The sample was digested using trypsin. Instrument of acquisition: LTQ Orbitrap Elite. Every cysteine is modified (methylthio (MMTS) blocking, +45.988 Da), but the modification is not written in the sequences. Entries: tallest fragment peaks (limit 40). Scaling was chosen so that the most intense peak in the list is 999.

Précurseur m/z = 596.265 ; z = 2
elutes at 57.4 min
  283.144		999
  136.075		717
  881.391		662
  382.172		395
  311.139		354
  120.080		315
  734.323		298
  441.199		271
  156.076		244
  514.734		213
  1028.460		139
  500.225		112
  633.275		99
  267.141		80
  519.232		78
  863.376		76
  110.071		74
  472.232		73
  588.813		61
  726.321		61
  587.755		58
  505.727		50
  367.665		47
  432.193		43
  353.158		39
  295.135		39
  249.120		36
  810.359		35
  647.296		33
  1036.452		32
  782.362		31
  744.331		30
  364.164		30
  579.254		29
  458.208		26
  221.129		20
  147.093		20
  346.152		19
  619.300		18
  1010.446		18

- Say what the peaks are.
  y1 +H = 156.076, y3 +PE = 382.172, y4 +H = 519.232, y5 +N = 633.275, y6 +T = 734.323, y6 2+ = 367.665, y7 +F = 881.391, y7 2+ = 441.199, y8 +F = 1028.460, y8 2+ = 514.734, b2 +YF = 311.139, b3 +F = 458.208, b6 +TNH = 810.359, b8 +PE = 1036.452, y3-H2O = 364.164, y7-H2O = 863.376, y7-H2O 2+ = 432.193, y8-H2O = 1010.446, y8-H2O 2+ = 505.727, a2 = 283.144, a6 = 782.362, prec-NH3 2+ = 587.755, int. TNH = 353.158, int. FTNH = 500.225, Imm-H = 110.071, Imm-F = 120.080, Imm-Y = 136.075

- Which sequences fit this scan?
  YFFTNHPEH
Match confidence: confident
Next best: none found

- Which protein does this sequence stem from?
  GLOBIN domain-containing protein (HPBE_LOCUS14590, A0A183G0G6), residues 53 to 61; number of other genes with the same peptide: 2.

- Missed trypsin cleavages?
  No missed cleavages.

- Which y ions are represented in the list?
  y1, y3, y4, y5, y6, y7 and y8.